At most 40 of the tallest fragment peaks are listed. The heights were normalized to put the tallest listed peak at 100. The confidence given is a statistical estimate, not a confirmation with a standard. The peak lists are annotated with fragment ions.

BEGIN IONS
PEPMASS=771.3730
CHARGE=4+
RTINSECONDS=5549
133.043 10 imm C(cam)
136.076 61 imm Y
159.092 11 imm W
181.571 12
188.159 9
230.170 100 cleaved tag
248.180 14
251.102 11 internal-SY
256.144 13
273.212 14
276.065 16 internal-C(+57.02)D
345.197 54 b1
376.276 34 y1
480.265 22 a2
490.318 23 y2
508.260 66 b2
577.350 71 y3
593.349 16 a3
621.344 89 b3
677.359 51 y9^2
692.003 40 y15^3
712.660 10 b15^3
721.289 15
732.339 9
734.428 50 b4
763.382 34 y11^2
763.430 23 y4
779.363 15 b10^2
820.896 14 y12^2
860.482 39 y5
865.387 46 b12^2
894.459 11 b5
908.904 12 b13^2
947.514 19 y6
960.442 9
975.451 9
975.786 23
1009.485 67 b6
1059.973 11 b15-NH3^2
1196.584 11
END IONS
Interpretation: (+229.16)-DYLLC(+57.02)DYNRDGDSYRSPWSNK(+229.16)
Reliability: secure, 99%
Also possible: none
PTMs: a TMT 6/10/11-plex tag on the N-terminus, carbamidomethylation on C5 and a TMT 6/10/11-plex tag on K21
Explained intensity: 88%
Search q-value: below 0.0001
Taxon: Mus musculus
Neutral mass: 3081.463 Da

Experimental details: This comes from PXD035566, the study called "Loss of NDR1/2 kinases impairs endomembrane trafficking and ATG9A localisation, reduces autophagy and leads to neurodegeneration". This one is from Mus musculus. Conditions of this sample: strain: C57BL/6J background; material: hippocampus; time: postnatal day 20; extract: total proteome (phospho-enrichment flow-through), high-pH reversed-phase fraction; tmt mix: 5 control and 5 Ndr1/2 double knockout hippocampi; fraction: high-pH fraction 4. The digestion used trypsin. Which instrument and fragmentation? Orbitrap Eclipse and HCD.